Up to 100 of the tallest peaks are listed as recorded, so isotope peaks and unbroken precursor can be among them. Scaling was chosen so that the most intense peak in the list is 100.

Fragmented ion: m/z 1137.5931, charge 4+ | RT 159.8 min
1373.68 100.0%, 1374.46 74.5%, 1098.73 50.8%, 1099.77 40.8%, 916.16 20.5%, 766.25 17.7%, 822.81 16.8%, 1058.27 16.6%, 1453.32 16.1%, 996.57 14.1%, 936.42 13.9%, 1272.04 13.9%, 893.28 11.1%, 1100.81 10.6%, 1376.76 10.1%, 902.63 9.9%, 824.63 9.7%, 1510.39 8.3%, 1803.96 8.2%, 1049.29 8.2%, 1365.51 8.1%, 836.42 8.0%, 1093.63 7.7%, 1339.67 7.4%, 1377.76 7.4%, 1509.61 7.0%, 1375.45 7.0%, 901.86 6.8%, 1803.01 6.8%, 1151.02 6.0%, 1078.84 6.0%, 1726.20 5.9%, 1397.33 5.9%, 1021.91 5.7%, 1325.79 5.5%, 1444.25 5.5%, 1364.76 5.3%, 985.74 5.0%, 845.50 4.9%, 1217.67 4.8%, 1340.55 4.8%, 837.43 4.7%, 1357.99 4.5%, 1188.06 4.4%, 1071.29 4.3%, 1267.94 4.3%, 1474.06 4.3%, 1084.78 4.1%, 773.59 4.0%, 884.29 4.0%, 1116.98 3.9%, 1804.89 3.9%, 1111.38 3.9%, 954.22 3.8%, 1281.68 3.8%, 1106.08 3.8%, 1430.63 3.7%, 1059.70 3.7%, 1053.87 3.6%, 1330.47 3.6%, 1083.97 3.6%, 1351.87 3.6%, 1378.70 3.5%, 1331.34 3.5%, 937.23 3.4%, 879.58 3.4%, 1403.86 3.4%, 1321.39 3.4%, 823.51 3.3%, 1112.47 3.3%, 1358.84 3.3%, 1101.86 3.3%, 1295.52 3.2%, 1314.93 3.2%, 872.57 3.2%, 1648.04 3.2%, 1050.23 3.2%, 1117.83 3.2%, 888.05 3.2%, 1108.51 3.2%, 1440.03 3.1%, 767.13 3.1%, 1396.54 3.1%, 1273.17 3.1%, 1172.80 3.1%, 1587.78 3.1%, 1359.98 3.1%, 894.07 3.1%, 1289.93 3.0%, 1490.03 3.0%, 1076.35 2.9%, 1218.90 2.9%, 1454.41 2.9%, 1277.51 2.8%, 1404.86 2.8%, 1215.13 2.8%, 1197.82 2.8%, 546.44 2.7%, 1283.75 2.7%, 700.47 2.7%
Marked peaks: 700.47 [y8] | 1098.73 [y12] | 766.25 [y13++ +K(+304.21)] | 822.81 [y14++ +L] | 936.42 [y16++ +NI] | 1373.68 [y24++] | 916.16 [y24+++] | 1376.76 [b12] | 1058.27 [y28+++ or b19++] | 1099.77 [y12 13C] | 1377.76 [b12 13C]
Best candidate: IDSYQEPFTHSAPESIPDTFEDAVNILK(+304.21)PSTIIGVAGAGR
Estimated confidence: highly likely
Mods: a TMTpro tag on K28
Chemical formula: C197[13C]7H317N49[15N]2O66
Theoretical neutral mass: 4546.3192 Da
Error: +5.3 ppm
Intensity explained: 37%
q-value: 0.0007
Organism: Homo sapiens
Measured neutral mass: 4546.343 Da

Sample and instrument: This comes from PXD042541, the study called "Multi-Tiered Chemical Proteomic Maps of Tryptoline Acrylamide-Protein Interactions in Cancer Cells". The sample was prepared from Homo sapiens. Sample details: strain: Ramos; material: cells. Protein digestion was performed with trypsin. Precursors were fragmented using CID. Fragment masses are of low resolution, good to about 0.5 m/z.